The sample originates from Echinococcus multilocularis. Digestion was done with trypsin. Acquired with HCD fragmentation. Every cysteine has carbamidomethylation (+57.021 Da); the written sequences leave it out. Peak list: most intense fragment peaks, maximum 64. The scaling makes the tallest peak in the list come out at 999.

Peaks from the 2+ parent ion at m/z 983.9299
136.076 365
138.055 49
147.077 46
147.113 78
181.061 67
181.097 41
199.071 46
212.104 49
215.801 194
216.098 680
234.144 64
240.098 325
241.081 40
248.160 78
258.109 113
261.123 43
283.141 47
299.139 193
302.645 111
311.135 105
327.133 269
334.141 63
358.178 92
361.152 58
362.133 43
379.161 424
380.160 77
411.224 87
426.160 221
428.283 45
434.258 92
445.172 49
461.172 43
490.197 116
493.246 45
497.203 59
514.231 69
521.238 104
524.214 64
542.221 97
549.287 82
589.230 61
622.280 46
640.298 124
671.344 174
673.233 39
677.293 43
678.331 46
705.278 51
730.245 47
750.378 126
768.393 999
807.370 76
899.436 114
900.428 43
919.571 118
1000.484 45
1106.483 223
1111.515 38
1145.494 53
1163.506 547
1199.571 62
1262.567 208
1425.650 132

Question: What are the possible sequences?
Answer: SQYYYVGPSDEEDSISK
Match confidence: 99%

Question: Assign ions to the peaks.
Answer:
| m/z | ion |
|---|---|
| 147.113 | y1 |
| 234.144 | y2 |
| 434.258 | y4 |
| 549.287 | y5 |
| 678.331 | y6 |
| 807.370 | y7 |
| 1106.483 | y10 |
| 1163.506 | y11 |
| 1262.567 | y12 |
| 1425.650 | y13 |
| 216.098 | b2 |
| 379.161 | b3 |
| 542.221 | b4 |
| 705.278 | b5 |
| 1145.494 | y11-H2O |
| 199.071 | b2-NH3 |
| 361.152 | b3-H2O |
| 362.133 | b3-NH3 |
| 524.214 | b4-H2O |
| 514.231 | a4 |
| 677.293 | a5 |
| 299.139 | int YY-CO |
| 327.133 | int YY |
| 490.197 | int YYY |
| 673.233 | int PSDEED |
| 136.076 | imm. Y |
Likely interfering peptide: EQADYCAQTMPPYYTK [z=2] - y2 248.160, b2 258.109, y3 411.224, y5 671.344, y6 768.393, y7 899.436, y8 1000.484, y10 1199.571